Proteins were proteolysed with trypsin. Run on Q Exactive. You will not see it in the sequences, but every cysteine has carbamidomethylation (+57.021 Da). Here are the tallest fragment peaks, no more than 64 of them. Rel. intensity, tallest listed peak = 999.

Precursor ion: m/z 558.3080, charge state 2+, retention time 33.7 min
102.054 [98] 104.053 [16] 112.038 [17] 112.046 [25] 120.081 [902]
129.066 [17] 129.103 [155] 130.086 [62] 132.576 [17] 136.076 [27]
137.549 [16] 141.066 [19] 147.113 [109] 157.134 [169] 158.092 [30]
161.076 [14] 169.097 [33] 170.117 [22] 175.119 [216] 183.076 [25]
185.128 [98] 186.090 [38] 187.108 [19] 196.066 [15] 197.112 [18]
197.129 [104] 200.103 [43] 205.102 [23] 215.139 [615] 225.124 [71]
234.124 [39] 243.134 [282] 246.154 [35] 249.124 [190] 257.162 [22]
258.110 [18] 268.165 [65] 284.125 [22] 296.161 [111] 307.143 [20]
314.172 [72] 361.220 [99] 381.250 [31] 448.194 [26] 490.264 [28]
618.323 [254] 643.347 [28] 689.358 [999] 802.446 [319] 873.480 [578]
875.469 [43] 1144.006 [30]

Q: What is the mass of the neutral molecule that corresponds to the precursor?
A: Using (m/z − 1.00728) × 2, the mass is 1114.601 Da.

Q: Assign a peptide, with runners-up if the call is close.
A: ELAIAQESVR
Estimated confidence: firm

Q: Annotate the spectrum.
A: 175.12 -> y1; 361.22 -> y3; 490.26 -> y4; 618.32 -> y5; 689.36 -> y6; 802.45 -> y7; 873.48 -> y8; 243.13 -> b2; 314.17 -> b3; 158.09 -> y1-NH3; 257.16 -> y2-NH3; 225.12 -> b2-H2O; 296.16 -> b3-H2O; 102.05 -> a1; 215.14 -> a2; 157.13 -> int LA-CO; 169.10 -> int SV-H2O; 185.13 -> int LA; 187.11 -> int SV; 200.10 -> int AQ; 258.11 -> int QE